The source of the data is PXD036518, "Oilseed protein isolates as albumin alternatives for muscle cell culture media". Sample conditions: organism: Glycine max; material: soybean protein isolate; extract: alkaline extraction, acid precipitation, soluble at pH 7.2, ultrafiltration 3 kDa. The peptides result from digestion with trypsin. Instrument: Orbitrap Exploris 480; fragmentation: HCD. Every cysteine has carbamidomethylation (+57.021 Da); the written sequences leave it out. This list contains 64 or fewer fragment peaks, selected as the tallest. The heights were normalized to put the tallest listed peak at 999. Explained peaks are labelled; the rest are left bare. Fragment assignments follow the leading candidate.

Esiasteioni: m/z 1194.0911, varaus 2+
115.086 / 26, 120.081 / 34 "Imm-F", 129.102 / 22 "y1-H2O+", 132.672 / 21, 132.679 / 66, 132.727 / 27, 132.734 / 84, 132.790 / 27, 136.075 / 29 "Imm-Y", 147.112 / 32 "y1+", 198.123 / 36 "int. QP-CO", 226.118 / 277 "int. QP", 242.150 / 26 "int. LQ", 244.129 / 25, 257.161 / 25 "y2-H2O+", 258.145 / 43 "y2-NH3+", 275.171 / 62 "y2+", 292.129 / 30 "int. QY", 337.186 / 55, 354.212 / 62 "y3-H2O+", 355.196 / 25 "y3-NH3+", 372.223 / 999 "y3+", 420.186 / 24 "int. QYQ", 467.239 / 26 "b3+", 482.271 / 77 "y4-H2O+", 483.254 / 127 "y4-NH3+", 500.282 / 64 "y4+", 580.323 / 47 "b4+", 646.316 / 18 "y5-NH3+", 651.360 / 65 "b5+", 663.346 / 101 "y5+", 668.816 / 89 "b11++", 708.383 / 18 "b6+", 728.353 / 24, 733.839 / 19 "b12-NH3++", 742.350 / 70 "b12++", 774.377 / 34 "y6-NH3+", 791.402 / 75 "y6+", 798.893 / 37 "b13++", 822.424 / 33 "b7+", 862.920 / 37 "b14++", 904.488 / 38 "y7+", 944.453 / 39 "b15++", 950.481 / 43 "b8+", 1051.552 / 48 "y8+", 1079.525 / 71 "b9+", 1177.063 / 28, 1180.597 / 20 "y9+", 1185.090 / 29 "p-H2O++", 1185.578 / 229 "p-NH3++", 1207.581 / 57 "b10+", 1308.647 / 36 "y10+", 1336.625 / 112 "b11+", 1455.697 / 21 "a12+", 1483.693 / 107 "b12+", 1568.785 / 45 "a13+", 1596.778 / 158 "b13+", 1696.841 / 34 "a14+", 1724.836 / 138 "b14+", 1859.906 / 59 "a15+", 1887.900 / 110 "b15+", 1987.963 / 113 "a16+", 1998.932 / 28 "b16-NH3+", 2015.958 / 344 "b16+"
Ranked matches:
- RFYLAGNQEQEFLQYQPQK | 99%
Modifications: none
Calculated mass: 2386.1706 Da
Mass error: -1.2 ppm
Intensity explained: 92%
Cleavages seen: 16 of 18
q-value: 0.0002
Protein: Glycinin G3 (GY3, P11828)
Location: 178-196
Species: Glycine max
Stretches of unproven order: R1-Y3